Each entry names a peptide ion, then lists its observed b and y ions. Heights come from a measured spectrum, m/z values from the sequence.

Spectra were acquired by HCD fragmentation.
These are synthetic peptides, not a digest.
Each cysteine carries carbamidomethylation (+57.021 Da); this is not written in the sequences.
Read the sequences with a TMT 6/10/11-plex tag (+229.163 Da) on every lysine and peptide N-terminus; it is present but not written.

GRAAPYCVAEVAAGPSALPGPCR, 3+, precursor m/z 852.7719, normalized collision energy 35
(175.119 50) <y1>
(293.642 20) <y5 2+>
(423.245 30) <b6 2+>
(432.202 10) <y3>
(477.745 10) <y9 2+>
(503.261 200) <b7 2+>
(552.795 210) <b8 2+>
(585.367 20) <b4>
(586.277 380) <y5>
(588.313 350) <b9 2+>
(652.835 1000) <b10 2+>
(699.361 70) <y6>
(702.369 410) <b11 2+>
(737.887 330) <b12 2+>
(770.398 60) <y7>
(773.406 100) <b13 2+>
(801.917 100) <b14 2+>
(845.483 30) <b6>
(857.430 50) <y8>
(893.959 30) <b16 2+>
(929.478 20) <b17 2+>
(954.483 240) <y9>
(986.020 20) <b18 2+>
(1005.514 20) <b7>
(1011.504 380) <y10>
(1082.541 310) <y11>
(1104.582 20) <b8>
(1153.578 330) <y12>
(1175.619 40) <b9>
(1191.598 10) <b22 2+>
(1252.647 110) <y13>
(1304.662 120) <b10>
(1381.689 60) <y14>
(1403.730 30) <b11>
(1452.726 50) <y15>
(1474.767 20) <b12>
(1545.805 20) <b13>
(1602.826 20) <b14>

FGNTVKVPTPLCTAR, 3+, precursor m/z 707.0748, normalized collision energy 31
(175.119 167) <y1>
(553.342 667) <b6 2+>
(602.876 1000) <b7 2+>
(686.403 333) <y10 2+>
(701.927 333) <b9 2+>
(871.993 167) <y14 2+>
(915.472 833) <y8>

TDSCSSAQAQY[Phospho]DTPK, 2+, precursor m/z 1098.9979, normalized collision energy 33
(376.276 290) <y1>
(446.245 420) <b2>
(473.328 970) <y2>
(574.376 1000) <y3>
(689.403 150) <y4>
(693.307 160) <b4>
(780.340 130) <b5>
(867.372 110) <b6>
(938.409 150) <b7>
(1066.467 300) <b8>
(1131.528 250) <y7>
(1137.504 100) <b9>
(1265.563 110) <b10>
(1623.620 340) <b12>
(1751.751 90) <y13>

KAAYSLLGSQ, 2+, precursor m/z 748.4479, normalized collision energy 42
(147.076 250) <y1>
(234.108 120) <y2>
(291.130 20) <y3>
(490.302 1000) <b5 2+>
(546.845 260) <b6 2+>
(587.428 150) <b1>
(603.387 50) <b7 2+>
(631.897 40) <b8 2+>
(658.465 90) <b2>
(729.502 110) <b3>
(892.566 100) <b4>
(979.598 150) <b5>
(1092.682 40) <b6>

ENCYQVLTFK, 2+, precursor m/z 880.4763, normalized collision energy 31
(359.213 390) <b1>
(376.276 570) <y1>
(473.256 170) <b2>
(523.344 450) <y2>
(624.392 920) <y3>
(633.286 390) <b3>
(737.476 870) <y4>
(796.350 440) <b4>
(836.544 520) <y5>
(924.408 1000) <b5>
(964.603 370) <y6>
(1023.477 1000) <b6>
(1127.666 330) <y7>
(1136.561 850) <b7>
(1237.608 510) <b8>
(1287.697 210) <y8>
(1384.677 220) <b9>
(1401.740 390) <y9>

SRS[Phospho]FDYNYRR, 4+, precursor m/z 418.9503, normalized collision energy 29
(175.119 250) <y1>
(237.155 210) <b2 2+>
(247.645 40) <y3 2+>
(304.667 30) <y4 2+>
(317.202 20) <b1>
(320.654 130) <b3 2+>
(386.198 1000) <y5 2+>
(443.712 270) <y6 2+>
(451.702 410) <b5 2+>
(500.227 80) <b9 3+>
(517.246 320) <y7 2+>
(533.234 40) <b6 2+>
(590.255 40) <b7 2+>

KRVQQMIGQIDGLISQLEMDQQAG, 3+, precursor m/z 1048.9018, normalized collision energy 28
(275.135 100) <y3>
(615.381 100) <b6 2+>
(671.923 200) <b7 2+>
(764.463 200) <b9 2+>
(821.005 200) <b10 2+>
(878.519 700) <b11 2+>
(907.030 100) <b12 2+>
(963.572 600) <b13 2+>
(1020.114 1000) <b14 2+>
(1063.630 200) <b15 2+>
(1127.659 400) <b16 2+>
(1184.201 300) <b17 2+>
(1248.722 500) <b18 2+>
(1314.243 200) <b19 2+>
(1371.756 200) <b20 2+>
(1435.785 200) <b21 2+>

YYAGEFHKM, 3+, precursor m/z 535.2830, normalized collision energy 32
(322.691 390) <y3 2+>
(393.234 80) <b1>
(396.225 180) <y4 2+>
(489.257 30) <y6 2+>
(507.316 890) <y2>
(524.776 20) <y7 2+>
(549.266 170) <b7 2+>
(556.297 140) <b2>
(606.308 60) <y8 2+>
(627.334 150) <b3>
(644.375 390) <y3>
(684.355 300) <b4>
(791.444 100) <y4>
(813.398 1000) <b5>
(920.486 10) <y5>
(960.466 620) <b6>
(977.508 40) <y6>
(1048.545 20) <y7>